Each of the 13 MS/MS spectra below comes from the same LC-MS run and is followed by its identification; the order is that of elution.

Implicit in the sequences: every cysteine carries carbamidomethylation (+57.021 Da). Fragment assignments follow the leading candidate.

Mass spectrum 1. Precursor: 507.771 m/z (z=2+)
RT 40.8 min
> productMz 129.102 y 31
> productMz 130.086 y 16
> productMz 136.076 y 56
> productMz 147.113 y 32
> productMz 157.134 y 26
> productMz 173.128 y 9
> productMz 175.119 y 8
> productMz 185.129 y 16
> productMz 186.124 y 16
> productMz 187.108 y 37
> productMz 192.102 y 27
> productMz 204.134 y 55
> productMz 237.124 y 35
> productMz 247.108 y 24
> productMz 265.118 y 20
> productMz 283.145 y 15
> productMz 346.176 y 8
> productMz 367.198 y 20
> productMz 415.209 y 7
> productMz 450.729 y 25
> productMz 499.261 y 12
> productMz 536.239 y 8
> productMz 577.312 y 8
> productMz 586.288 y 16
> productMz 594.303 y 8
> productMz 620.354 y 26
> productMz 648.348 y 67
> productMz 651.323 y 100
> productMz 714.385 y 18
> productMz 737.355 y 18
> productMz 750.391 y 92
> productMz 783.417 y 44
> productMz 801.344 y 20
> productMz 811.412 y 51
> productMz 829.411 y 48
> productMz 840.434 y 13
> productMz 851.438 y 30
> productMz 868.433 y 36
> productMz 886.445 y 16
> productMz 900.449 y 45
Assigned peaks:
ion	m/z
b6	648.348
imm(Y)	136.076
y2	204.134
b7	811.412
a7	783.417
y2-NH3	187.108
b8	868.433
y1	147.113
y1-H2O	129.102
a6	620.354
y3	367.198
y2-H2O	186.124
y1-NH3	130.086
y8-H2O	840.434
p-NH3²⁺	499.261
b5	577.312
Interpretation: RVSFSAYGK 0.98
Chemical formula: C46H71N13O13
Intensity explained: 45%
Protein match: Nicotinic receptor-associated protein 4 (nra-4, H2KYE0)
Species: Caenorhabditis elegans
Probable co-eluting peptide: LADKEYFK [z=2] - b2 185.129, y4 586.288, y5 714.385, y6 829.411, y7 900.449

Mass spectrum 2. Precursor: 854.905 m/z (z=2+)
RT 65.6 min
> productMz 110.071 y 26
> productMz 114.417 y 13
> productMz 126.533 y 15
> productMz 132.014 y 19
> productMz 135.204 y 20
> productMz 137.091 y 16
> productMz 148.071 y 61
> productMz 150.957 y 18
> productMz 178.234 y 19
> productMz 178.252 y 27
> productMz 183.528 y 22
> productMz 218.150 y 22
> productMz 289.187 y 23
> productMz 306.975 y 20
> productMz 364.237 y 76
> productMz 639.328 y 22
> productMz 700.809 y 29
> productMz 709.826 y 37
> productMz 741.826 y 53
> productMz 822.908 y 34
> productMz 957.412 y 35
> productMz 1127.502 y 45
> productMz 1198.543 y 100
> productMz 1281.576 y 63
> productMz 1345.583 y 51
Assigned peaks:
ion	m/z
y11	1198.543
b3	364.237
y12-CH4SO	1281.576
y13²⁺	741.826
y12	1345.583
y10	1127.502
y13-CH4SO²⁺	709.826
y8	957.412
p-CH4SO²⁺	822.908
imm(H)	110.071
y3	289.187
b6	639.328
y2	218.150
Interpretation: LLHM[Oxidation]AGIEDCYTAAK 0.99
Chemical formula: C73H117N19O24S2
Intensity explained: 68%
Protein match: Small ribosomal subunit protein uS5 (rps-2, P51403)
Species: Caenorhabditis elegans

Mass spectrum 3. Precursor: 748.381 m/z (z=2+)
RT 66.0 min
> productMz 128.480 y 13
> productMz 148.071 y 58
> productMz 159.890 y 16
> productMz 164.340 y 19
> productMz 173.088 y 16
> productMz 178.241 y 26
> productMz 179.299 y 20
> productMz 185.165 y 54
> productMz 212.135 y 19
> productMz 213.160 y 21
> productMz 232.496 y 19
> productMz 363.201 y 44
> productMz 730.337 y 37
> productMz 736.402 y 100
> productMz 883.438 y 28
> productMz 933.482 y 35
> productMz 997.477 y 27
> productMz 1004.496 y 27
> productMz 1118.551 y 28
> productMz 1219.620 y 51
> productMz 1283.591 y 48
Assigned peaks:
ion	m/z
y6	736.402
a2	185.165
y3	363.201
y8-CH4SO	933.482
y7	883.438
y8	997.477
b2	213.160
Interpretation: VITNANM[Oxidation]PYISTR 0.90
Chemical formula: C64H106N18O21S
Intensity explained: 44%
Protein match: Protein pat-12 (pat-12, Q95QA6)
Species: Caenorhabditis elegans

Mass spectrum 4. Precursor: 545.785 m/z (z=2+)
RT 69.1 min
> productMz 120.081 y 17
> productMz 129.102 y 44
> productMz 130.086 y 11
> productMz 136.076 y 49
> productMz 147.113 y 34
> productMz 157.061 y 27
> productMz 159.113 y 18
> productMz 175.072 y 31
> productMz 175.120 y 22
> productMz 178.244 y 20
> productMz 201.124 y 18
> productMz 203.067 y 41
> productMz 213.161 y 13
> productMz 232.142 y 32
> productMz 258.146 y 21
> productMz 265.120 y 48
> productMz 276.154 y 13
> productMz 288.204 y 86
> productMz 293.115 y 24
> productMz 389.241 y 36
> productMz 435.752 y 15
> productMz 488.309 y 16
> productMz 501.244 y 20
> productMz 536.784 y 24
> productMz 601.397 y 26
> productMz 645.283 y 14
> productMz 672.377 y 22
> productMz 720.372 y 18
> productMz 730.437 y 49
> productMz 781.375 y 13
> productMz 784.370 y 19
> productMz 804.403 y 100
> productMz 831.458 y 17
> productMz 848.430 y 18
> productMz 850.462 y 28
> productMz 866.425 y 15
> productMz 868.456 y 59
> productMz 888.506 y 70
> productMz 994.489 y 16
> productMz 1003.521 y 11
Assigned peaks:
ion	m/z
y8	888.506
y6	730.437
y1-H2O	129.102
b2	203.067
y3	389.241
y1	147.113
a2	175.072
y5	601.397
p-H2O²⁺	536.784
y2-H2O	258.146
y4	488.309
y8-H2O²⁺	435.752
y2	276.154
y1-NH3	130.086
Interpretation: SDGTELVLEK 0.99
Chemical formula: C46H79N11O19
Intensity explained: 37%
Protein match: Piwi-like protein (sago-1, A0A0T7CIX3)
Species: Caenorhabditis elegans

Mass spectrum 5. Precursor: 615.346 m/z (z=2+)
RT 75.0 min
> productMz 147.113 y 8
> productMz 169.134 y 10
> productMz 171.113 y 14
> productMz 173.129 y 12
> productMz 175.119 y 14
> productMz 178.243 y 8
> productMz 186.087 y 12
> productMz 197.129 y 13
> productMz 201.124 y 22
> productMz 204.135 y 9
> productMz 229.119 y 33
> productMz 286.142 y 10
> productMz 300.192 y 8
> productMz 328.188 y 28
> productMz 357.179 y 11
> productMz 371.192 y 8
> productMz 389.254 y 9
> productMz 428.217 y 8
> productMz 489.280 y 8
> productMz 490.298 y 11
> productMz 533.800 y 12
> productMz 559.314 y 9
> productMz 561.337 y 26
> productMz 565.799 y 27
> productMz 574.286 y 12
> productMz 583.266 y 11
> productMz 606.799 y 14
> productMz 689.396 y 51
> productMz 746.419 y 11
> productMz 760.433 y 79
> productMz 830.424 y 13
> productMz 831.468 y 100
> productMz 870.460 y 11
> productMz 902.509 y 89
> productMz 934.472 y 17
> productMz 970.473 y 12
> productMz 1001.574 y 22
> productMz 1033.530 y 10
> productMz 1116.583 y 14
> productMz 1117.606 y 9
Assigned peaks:
ion	m/z
y8	831.468
y9	902.509
y7	760.433
y6	689.396
b2	229.119
b3	328.188
y5	561.337
y10	1001.574
a2	201.124
internal VA	171.113
y1	175.119
internal DVAA	357.179
y4	490.298
internal DVA	286.142
y3	389.254
a3	300.192
Interpretation: LDVAAAQATTIR 0.99
Chemical formula: C52H92N16O18
Intensity explained: 66%

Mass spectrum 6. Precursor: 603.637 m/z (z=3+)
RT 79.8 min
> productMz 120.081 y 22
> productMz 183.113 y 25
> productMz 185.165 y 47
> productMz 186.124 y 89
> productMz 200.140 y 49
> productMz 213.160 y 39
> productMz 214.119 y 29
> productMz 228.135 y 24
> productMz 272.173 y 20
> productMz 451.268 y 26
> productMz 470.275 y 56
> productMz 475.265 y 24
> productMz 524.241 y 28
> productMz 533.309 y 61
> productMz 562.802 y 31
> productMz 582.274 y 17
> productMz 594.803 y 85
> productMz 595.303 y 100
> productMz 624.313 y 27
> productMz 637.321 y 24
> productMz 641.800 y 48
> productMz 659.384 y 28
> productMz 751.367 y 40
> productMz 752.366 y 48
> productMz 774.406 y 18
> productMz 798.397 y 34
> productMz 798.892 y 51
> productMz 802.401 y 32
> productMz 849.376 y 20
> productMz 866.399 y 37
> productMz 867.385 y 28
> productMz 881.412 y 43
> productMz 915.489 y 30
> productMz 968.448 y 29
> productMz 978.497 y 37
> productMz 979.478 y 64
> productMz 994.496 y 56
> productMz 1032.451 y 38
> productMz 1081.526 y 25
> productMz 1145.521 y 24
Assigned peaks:
ion	m/z
a2	186.124
y4	470.275
y11²⁺	641.800
y9	1032.451
y14²⁺	798.397
y7	802.401
b2	214.119
y9-CH4SO	968.448
internal LTVH	451.268
y10-CH4SO	1081.526
y10	1145.521
y2	272.173
Interpretation: NVLTVHIDDGM[Oxidation]QPTPR 0.90
Chemical formula: C76H125N23O26S
Intensity explained: 29%
Protein match: ERGIC-53-like protein (ile-1, G5EDE8)
Species: Caenorhabditis elegans

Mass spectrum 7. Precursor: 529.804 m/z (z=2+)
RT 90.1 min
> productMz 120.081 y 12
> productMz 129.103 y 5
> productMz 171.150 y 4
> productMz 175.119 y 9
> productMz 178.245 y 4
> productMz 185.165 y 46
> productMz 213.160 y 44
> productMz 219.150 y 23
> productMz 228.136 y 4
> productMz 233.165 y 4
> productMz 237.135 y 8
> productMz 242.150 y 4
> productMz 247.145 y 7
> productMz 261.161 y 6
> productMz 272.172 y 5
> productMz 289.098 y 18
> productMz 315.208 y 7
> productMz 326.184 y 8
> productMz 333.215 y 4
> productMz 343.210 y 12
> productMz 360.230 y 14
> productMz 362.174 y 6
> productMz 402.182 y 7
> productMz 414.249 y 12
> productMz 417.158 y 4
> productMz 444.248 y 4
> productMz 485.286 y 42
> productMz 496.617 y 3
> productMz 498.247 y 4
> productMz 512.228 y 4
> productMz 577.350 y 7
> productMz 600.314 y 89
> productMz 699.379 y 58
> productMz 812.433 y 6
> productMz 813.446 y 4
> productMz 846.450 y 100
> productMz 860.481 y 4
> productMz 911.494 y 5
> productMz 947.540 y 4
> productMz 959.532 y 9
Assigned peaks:
ion	m/z
y8	846.450
y6	600.314
y7	699.379
a2	185.165
b2	213.160
y5	485.286
internal FV-CO	219.150
b3	360.230
y4	414.249
y3	343.210
imm(F)	120.081
y9	959.532
y1	175.119
y3-NH3	326.184
internal FV	247.145
internal FVD	362.174
internal LF	261.161
internal LF-CO	233.165
b8	813.446
Interpretation: VLFVDAAPAR 0.99
Chemical formula: C49H79N13O13
Intensity explained: 82%
Protein match: BIG2 domain-containing protein (npp-12, P91495)
Species: Caenorhabditis elegans

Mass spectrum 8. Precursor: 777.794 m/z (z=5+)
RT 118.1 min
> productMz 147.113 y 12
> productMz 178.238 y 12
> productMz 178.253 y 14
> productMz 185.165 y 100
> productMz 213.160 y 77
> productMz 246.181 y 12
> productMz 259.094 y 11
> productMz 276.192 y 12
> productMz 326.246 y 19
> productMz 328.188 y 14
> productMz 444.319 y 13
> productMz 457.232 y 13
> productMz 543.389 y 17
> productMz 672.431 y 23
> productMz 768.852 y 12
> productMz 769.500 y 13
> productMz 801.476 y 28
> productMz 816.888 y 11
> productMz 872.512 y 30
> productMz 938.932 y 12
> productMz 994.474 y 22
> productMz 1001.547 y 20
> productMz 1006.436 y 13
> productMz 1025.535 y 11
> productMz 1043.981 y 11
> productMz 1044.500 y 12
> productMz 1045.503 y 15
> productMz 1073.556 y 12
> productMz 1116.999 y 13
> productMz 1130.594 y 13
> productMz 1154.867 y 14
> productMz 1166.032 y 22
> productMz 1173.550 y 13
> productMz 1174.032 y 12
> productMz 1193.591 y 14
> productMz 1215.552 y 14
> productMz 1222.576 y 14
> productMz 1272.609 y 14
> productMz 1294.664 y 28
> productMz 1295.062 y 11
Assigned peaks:
ion	m/z
a2	185.165
b2	213.160
y8	872.512
y7	801.476
y6	672.431
y9	1001.547
b3	326.246
y5	543.389
internal IVD	328.188
y4	444.319
internal IVDE	457.232
y10	1130.594
y1	147.113
y2	246.181
internal EE	259.094
Interpretation: IVIVDEPEVVHEAAPEEVHHAPEEVEEAEEVVVVK 0.90
Chemical formula: C172H270N42O60
Intensity explained: 53%
Protein match: Secreted protein (CELE_F59B1.2, O61880)
Species: Caenorhabditis elegans

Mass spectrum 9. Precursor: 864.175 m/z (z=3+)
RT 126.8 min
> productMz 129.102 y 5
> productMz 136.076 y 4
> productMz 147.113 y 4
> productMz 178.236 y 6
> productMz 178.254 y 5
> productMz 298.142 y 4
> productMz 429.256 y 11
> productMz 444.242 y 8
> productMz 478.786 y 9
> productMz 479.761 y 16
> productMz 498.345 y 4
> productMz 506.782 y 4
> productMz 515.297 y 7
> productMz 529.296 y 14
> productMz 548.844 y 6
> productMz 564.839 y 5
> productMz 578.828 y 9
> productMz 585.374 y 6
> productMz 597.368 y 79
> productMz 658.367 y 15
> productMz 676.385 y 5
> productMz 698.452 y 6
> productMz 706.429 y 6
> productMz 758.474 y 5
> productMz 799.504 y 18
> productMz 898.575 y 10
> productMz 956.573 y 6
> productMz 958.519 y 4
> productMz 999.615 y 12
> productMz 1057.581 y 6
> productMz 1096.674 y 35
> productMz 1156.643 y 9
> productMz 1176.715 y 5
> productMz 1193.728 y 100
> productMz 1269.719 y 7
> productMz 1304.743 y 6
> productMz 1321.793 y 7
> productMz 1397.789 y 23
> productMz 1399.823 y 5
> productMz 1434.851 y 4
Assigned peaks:
ion	m/z
y11	1193.728
y11²⁺	597.368
y10	1096.674
b13	1397.789
y7	799.504
b9²⁺	479.761
b6-H2O	658.367
b10²⁺	529.296
y9	999.615
y8	898.575
b11²⁺	578.828
b11	1156.643
b8²⁺	444.242
y12	1321.793
b12	1269.719
y6	698.452
y12-NH3	1304.743
y10²⁺	548.844
y5	585.374
b10	1057.581
y14-H2O²⁺	758.474
y11-NH3	1176.715
b6	676.385
b3	298.142
b9	958.519
y4	498.345
y13	1434.851
Interpretation: [Acetyl]-SAPLKHPNAVVLQPPTVTISPLIR 0.99
Chemical formula: C119H200N32O32
Intensity explained: 85%
Protein match: ATP synthase F(0) complex subunit e, mitochondrial (CELE_R04F11.2, Q21732)
Species: Caenorhabditis elegans

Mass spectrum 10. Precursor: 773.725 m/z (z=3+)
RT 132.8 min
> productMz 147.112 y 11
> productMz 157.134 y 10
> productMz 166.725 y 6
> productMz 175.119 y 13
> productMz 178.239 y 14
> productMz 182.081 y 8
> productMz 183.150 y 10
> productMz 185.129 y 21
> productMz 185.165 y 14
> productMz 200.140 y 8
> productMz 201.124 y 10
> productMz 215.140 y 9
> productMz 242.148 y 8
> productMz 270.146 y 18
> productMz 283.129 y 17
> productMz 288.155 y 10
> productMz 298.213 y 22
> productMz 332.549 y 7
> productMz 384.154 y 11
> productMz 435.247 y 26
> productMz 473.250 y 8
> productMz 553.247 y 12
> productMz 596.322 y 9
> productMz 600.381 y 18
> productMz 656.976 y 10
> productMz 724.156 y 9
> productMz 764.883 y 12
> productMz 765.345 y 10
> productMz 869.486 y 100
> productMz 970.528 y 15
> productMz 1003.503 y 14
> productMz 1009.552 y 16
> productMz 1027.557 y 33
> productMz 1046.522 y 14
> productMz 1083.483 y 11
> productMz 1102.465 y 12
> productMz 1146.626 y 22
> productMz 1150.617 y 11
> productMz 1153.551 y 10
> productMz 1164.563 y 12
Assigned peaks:
ion	m/z
y8	869.486
y10	1027.557
y8²⁺	435.247
b3	298.213
b2	185.129
y5	600.381
y10-H2O	1009.552
y9	970.528
y1	175.119
a2	157.134
Interpretation: ALLAGFAGACGGM[Oxidation]VGTPGDLVNVR 0.90
Chemical formula: C99H163N29O31S2
Intensity explained: 45%
Protein match: Mitochondrial dicarboxylate carrier (slc-25a10, G5EE96)
Species: Caenorhabditis elegans

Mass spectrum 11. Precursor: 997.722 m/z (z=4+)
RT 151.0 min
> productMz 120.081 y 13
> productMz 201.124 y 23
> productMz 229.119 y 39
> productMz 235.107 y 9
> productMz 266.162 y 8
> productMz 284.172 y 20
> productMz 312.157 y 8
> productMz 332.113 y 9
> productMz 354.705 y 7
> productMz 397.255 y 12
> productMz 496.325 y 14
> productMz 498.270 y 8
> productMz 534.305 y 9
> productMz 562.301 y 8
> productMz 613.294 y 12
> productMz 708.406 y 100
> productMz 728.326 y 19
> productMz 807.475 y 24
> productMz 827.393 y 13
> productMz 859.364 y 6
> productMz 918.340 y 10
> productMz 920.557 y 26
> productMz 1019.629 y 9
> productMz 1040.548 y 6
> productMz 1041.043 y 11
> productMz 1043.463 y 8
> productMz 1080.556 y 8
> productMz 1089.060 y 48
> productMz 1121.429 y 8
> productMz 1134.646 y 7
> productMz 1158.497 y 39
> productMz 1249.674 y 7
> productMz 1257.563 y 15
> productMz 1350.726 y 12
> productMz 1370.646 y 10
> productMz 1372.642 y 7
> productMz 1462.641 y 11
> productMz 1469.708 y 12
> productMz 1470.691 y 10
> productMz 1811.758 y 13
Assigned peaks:
ion	m/z
y6	708.406
y20²⁺	1089.060
b2	229.119
y8	920.557
y7	807.475
a2	201.124
y2	284.172
y4	496.325
b15	1811.758
imm(F)	120.081
y3	397.255
internal PPGFVD	613.294
y12	1350.726
b12	1462.641
y9	1019.629
internal FS	235.107
internal PPGFV	498.270
internal VPD	312.157
y20-NH3²⁺	1080.556
y2-H2O	266.162
internal PDVLH	562.301
y11	1249.674
y6²⁺	354.705
y10	1134.646
Interpretation: VEIDFNKENEEDFSDPPGFVDDVTDDVLVPDVLHK 0.90
Chemical formula: C177H263N41O64
Intensity explained: 70%
Protein match: Eukaryotic translation initiation factor 3 subunit B (eif-3.B, Q9XWI6)
Species: Caenorhabditis elegans

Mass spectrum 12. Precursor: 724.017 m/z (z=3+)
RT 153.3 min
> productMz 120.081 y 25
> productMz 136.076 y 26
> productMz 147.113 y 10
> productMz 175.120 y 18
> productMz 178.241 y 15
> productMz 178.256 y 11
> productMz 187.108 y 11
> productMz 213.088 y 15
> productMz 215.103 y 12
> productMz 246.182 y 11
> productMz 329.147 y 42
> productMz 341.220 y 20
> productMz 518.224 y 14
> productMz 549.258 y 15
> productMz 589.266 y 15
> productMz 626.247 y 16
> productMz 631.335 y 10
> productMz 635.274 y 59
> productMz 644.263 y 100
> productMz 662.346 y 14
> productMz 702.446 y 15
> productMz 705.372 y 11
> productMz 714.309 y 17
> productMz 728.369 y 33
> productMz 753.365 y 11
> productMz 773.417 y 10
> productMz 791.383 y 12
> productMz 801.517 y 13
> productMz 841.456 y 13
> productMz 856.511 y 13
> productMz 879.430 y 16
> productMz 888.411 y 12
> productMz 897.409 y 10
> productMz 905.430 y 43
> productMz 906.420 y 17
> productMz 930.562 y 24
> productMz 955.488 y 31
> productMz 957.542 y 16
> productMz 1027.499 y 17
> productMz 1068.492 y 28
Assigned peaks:
ion	m/z
y8	905.430
b7	728.369
b9	955.488
y9	1068.492
imm(Y)	136.076
imm(F)	120.081
internal LLN	341.220
y5	549.258
b5	518.224
y6	662.346
b8	841.456
y8-NH3	888.411
y7	791.383
y1	147.113
Interpretation: FPGSEPLLNFYNELSDAEK 0.99
Chemical formula: C99H144N22O33
Intensity explained: 36%
Protein match: Probable UDP-N-acetylglucosamine pyrophosphorylase (C36A4.4, Q18493)
Species: Caenorhabditis elegans

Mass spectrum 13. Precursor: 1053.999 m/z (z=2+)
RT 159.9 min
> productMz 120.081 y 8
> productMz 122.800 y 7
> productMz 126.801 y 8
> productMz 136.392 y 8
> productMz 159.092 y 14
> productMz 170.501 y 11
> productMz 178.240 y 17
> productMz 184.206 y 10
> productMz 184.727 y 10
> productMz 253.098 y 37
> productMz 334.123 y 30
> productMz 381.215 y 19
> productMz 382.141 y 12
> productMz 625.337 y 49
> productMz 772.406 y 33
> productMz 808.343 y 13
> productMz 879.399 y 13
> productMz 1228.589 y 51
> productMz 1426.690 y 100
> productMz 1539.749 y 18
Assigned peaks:
ion	m/z
y12	1426.690
y10	1228.589
y5	625.337
y6	772.406
b2	334.123
y3	381.215
y13	1539.749
imm(W)	159.092
b7	879.399
internal M[Oxidation]SF	382.141
imm(F)	120.081
Interpretation: WM[Oxidation]SFLPTPTEEFPFFSK 0.90
Chemical formula: C103H139N19O27S
Intensity explained: 74%
Protein match: Acetyl-CoA carboxylase (pod-2, H2L0M0)
Species: Caenorhabditis elegans

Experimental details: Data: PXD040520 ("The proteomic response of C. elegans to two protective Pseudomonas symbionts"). Species: Caenorhabditis elegans. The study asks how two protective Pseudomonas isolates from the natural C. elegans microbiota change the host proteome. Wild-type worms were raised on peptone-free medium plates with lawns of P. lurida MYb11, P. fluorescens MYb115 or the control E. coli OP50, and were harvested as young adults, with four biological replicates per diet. Enzyme used for proteolysis: trypsin. Instrument: Orbitrap Fusion Lumos; fragmentation: HCD.